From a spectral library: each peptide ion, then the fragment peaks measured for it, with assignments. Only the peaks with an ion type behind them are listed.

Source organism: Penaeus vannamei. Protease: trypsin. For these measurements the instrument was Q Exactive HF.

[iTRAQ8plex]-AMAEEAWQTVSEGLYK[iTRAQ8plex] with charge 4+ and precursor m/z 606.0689
101.07 5 immonium Q
102.06 23 immonium E
104.05 5 immonium M
136.08 82 immonium Y
159.09 77 immonium W
173.13 11 int. TV-CO
199.07 4 int. SE-H2O
201.09 8 int. AE
201.12 6 int. TV
212.10 14 int. QT-H2O
217.08 10 int. SE
230.11 5 int. QT
258.12 5 int. AW
259.09 7 int. EE
274.10 16 int. SEG
305.21 12 cleaved tag
307.69 27 y2^2+
315.14 12 int. WQ
330.13 4 int. AEE
376.25 36 b1
398.18 8 int. WQT-H2O
416.19 4 int. WQT
451.31 100 y1
507.29 34 b2
578.32 29 b3
614.38 66 y2
707.37 27 b4
727.46 6 y3
784.49 13 y4
836.41 34 b5
907.45 55 b6
1000.56 12 y6
1093.53 14 b7
1221.58 4 b8
Est. probability: 99%

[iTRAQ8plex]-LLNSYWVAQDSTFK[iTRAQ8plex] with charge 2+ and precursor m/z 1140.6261
136.08 16 immonium Y
159.09 11 immonium W
305.21 37 cleaved tag
390.30 16 a1
418.29 100 b1
451.31 57 y1
503.38 6 a2
531.38 34 b2
598.38 21 y2
645.42 28 b3
699.43 9 y3
714.44 6 b4-H2O
732.45 19 b4
786.47 28 y4
867.52 16 a5
877.51 17 b5-H2O
895.52 32 b5
901.50 13 y5
1029.55 7 y6
1053.60 12 a6
1081.59 29 b6
1100.59 20 y7
1180.66 20 b7
1199.65 7 y8
1251.70 10 b8
1385.72 6 y9
1386.72 6 y9 isotope
Est. probability: 99%

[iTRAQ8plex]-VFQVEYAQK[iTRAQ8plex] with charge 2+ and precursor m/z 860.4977
136.08 15 immonium Y
276.13 7 int. FQ
305.21 39 cleaved tag
376.28 17 a1
404.28 100 b1
451.31 42 y1
523.35 9 a2
551.35 26 b2
562.35 9 y2-NH3
579.37 10 y2
650.41 14 y3
679.41 39 b3
778.47 19 b4
813.48 13 y4
907.52 25 b5
942.51 12 y5
1041.58 9 y6
1070.57 9 b6
1141.62 8 b7
1169.65 4 y7
1269.66 6 b8
1316.71 15 y8
Est. probability: 99%

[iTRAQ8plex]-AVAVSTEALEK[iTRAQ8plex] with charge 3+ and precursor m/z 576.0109
102.06 27 immonium E
305.21 26 cleaved tag
376.25 30 b1
451.31 86 y1
475.32 41 b2
546.35 100 b3
562.35 20 y2-H2O
580.36 63 y2
645.42 52 b4
693.44 33 y3
714.44 17 b5-H2O
732.46 17 b5
764.48 22 y4
815.49 15 b6-H2O
962.55 14 b7
1033.59 22 b8
Est. probability: 99%

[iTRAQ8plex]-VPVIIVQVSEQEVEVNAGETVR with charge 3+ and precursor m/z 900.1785
101.07 6 immonium Q
102.06 6 immonium E
169.13 5 int. PV-CO
175.12 17 y1
197.13 6 int. PV
217.08 5 int. SE
228.13 17 int. VQ
240.10 7 int. EQ-H2O
258.11 11 int. EQ
310.21 8 int. PVI
375.24 13 y3
376.28 6 a1
404.28 100 b1
423.22 5 y8^2+
423.30 6 int. PVII
522.37 5 int. PVIIV
561.30 17 y5
600.40 24 b3
632.34 13 y6
713.49 48 b4
746.38 31 y7
826.57 37 b5
845.45 26 y8
925.64 16 b6
974.49 31 y9
1053.71 14 b7
1073.56 23 y10
1152.78 6 b8
1202.61 15 y11
1313.64 6 y12-NH3
1330.66 7 y12
1546.73 11 y14
Est. probability: 90%